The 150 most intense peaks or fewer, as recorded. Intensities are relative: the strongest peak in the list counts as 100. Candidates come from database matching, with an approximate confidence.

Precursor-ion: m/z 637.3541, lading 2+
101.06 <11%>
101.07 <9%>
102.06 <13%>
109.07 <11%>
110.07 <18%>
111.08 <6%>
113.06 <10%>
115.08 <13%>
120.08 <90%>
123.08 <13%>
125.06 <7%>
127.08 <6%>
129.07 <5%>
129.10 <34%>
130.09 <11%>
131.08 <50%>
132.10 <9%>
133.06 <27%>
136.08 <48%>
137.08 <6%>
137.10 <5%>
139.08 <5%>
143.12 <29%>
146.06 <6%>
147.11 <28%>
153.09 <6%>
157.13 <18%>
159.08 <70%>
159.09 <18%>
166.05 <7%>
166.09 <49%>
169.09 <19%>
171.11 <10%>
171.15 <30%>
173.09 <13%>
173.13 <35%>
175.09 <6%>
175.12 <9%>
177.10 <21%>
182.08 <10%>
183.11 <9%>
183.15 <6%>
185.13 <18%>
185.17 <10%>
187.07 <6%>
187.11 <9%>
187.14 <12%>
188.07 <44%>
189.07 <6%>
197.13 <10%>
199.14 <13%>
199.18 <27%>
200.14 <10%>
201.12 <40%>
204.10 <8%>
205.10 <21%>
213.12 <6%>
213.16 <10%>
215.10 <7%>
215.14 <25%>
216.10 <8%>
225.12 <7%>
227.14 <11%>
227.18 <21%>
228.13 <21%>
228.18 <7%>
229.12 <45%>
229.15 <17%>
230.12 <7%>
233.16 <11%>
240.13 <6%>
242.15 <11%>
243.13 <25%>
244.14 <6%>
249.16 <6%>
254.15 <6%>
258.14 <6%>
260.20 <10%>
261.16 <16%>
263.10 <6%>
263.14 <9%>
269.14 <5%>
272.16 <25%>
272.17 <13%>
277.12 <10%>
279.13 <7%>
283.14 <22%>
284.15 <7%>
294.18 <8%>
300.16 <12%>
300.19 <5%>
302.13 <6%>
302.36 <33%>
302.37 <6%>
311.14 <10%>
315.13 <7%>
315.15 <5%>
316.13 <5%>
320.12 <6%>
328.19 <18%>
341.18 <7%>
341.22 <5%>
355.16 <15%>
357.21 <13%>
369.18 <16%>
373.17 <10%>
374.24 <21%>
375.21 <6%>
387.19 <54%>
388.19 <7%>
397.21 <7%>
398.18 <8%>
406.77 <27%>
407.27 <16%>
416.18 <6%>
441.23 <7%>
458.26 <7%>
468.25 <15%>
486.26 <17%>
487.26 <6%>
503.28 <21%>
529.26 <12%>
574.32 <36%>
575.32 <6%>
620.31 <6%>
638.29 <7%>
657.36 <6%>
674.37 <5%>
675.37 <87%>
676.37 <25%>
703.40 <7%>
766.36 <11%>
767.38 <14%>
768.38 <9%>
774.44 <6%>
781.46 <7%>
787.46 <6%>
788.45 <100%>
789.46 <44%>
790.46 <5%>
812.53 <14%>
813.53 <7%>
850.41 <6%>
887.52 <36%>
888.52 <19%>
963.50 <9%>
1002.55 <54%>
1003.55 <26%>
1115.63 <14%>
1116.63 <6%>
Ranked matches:
1. SALDVLTAENLK, probability 0.99
Cleavages seen: 10 of 11; Measured neutral mass: 1272.694 Da; Termini: one end was not made by the enzyme; Residues whose order the peaks leave open: S1-A2
Peaks accounted for:
ion	m/z
y7	788.45
y6	675.37
b2	159.08
b4	387.19
y9	1002.55
a2	131.08
y7 M+1	789.46
y5	574.32
y8	887.52
y1-H2O	129.10
y1	147.11
y9 M+1	1003.55
y6 M+1	676.37
b3	272.16
y4	503.28
y3	374.24
y8 M+1	888.52
int(LDV)	328.19
b5	486.26
b4-H2O	369.18
b5-H2O	468.25
y10	1115.63
y3-NH3	357.21
imm E	102.06
int(ALD)	300.16
y1-NH3	130.09
y2	260.20
a5	458.26
int(AEN)	315.13
b4 M+1	388.19
y10 M+1	1116.63
y5 M+1	575.32
int(TAE)	302.13
b3-H2O	254.15
b5 M+1	487.26
y6-H2O	657.36
int(TAEN)	416.18
y7 M+2	790.46

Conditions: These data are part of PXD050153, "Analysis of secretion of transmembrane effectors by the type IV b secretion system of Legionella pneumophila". The specimen is from Legionella pneumophila. The proteins underwent trypsin digestion. The instrument was Q Exactive, and the fragmentation method was HCD.